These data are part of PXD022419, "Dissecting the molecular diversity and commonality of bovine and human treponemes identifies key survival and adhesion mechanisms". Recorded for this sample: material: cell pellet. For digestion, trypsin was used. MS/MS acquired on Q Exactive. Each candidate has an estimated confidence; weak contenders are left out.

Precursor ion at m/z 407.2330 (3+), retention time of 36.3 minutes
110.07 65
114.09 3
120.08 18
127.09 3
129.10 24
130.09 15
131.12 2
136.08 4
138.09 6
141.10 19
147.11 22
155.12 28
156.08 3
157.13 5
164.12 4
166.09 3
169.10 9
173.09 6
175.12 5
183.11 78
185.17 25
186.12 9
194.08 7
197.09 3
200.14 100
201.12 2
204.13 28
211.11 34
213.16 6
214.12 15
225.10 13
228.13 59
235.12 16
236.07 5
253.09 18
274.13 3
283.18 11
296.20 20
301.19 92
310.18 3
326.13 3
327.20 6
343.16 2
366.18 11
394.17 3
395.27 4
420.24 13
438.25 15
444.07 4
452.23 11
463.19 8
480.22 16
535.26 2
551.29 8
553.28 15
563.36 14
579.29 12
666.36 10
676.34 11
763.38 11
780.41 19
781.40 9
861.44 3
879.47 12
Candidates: {"LNIVNIDHPGK": "99%"}
PTMs: none; Formula: C54H90N16O16; Calculated mass: 1218.6721 Da; Error: +4.2 ppm; Cleavages seen: 9 of 10; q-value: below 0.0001; Protein: Lon protease (lon, A0AA87NS96); Protein positions: 185-195
Explained peaks:
110.07 65 immonium H
114.09 3 ?
120.08 18 ?
127.09 3 ?
129.10 24 y1-18
130.09 15 y1-17
131.12 2 ?
136.08 4 ?
138.09 6 ?
141.10 19 ?
147.11 22 y1
155.12 28 ?
156.08 3 ?
157.13 5 ?
164.12 4 ?
166.09 3 ?
169.10 9 ?
173.09 6 ?
175.12 5 ?
183.11 78 ?
185.17 25 internal-IV-28
186.12 9 y2-18
194.08 7 ?
197.09 3 ?
200.14 100 a2
201.12 2 ?
204.13 28 y2
211.11 34 b2-17
213.16 6 internal-IV
214.12 15 internal-VN
225.10 13 internal-DH-28
228.13 59 b2
235.12 16 internal-HP
236.07 5 ?
253.09 18 internal-DH
274.13 3 ?
283.18 11 ?
296.20 20 ?
301.19 92 y3
310.18 3 ?
326.13 3 ?
327.20 6 internal-NIV
343.16 2 internal-NID
366.18 11 internal-IDH
394.17 3 ?
395.27 4 ?
420.24 13 y4-18
438.25 15 y4
444.07 4 ?
452.23 11 ?
463.19 8 ?
480.22 16 internal-NIDH
535.26 2 y5-18
551.29 8 ?
553.28 15 y5
563.36 14 ?
579.29 12 ?
666.36 10 y6
676.34 11 ?
763.38 11 y7-17
780.41 19 y7
781.40 9 ?
861.44 3 ?
879.47 12 y8